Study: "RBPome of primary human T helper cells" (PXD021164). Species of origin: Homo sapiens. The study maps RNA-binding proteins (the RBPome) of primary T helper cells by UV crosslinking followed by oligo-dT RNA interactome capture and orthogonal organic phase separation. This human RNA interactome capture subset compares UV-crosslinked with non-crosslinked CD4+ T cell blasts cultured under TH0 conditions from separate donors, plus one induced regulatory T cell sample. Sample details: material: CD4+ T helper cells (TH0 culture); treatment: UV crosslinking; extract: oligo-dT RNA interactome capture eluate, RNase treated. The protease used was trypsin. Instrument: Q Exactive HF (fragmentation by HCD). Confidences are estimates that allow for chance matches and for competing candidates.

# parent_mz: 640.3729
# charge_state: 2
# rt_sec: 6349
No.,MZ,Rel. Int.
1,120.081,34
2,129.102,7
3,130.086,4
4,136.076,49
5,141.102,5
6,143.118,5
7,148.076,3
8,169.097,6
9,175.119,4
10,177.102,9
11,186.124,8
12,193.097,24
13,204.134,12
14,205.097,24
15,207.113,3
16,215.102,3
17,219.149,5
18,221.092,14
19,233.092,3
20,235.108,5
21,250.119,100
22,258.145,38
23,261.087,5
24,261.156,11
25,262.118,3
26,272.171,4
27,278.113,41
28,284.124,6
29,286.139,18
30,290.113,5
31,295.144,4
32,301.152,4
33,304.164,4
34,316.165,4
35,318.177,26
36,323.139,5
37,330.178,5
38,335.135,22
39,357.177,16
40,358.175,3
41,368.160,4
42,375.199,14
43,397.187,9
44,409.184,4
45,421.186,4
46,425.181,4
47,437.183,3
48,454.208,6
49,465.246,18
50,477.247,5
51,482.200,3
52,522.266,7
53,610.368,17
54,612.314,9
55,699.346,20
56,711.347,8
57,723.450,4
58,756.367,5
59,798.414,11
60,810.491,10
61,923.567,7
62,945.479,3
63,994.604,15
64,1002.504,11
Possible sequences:
  (+57.02)-DIALSLPQLPR (prob. 0.40)
  D(+57.02)IALSLPQLPR (prob. 0.30)
Localization is not certain.
Interpreted peaks, assuming the first:
m/z 258.145: a2
m/z 286.139: b2
m/z 610.368: y5
m/z 357.177: b3
m/z 994.604: y9
m/z 923.567: y8
m/z 272.171: y2
m/z 723.450: y6
m/z 175.119: y1